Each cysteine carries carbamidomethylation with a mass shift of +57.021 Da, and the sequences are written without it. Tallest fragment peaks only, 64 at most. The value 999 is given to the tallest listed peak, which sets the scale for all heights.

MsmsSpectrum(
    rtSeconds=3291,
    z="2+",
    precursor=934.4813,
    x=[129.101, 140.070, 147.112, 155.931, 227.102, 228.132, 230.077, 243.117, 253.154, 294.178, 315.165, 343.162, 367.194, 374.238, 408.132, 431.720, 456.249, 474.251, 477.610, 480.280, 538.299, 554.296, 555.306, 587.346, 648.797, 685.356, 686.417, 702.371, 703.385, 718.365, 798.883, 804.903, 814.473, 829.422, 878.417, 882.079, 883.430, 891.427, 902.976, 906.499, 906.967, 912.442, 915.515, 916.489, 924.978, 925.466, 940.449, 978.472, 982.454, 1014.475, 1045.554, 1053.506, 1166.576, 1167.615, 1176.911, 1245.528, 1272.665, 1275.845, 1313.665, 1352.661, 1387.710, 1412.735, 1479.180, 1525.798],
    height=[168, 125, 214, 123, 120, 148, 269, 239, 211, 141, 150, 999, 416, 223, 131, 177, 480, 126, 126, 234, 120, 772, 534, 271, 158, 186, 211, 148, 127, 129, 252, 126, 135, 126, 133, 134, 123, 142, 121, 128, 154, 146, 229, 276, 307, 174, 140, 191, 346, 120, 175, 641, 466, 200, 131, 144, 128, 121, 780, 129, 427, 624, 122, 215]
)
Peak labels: [(147.112, "y(1)"), (294.178, "y(2)"), (554.296, "y(4)"), (982.454, "y(8)"), (1053.506, "y(9)"), (1166.576, "y(10)"), (1313.665, "y(11)"), (1412.735, "y(12)"), (1525.798, "y(13)"), (230.077, "b(2)"), (343.162, "b(3)"), (456.249, "b(4)"), (555.306, "b(5)"), (702.371, "b(6)"), (129.101, "y(1)-H2O"), (685.356, "b(6)-NH3"), (315.165, "a(3)"), (925.466, "precursor-H2O^2")]
Suggested sequence: NDLIVFLADQNAPYFK - 99%
PTMs: none | Molecular formula: C88H130N20O25 | Mass error: -1.9 ppm | Explained intensity: 48% | Bonds covered: 10 of 15

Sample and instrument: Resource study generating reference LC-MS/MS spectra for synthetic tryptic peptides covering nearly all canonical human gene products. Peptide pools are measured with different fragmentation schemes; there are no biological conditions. Experimental condition: run type: standard. Fragmentation = HCD. Origin: chemical peptide synthesis.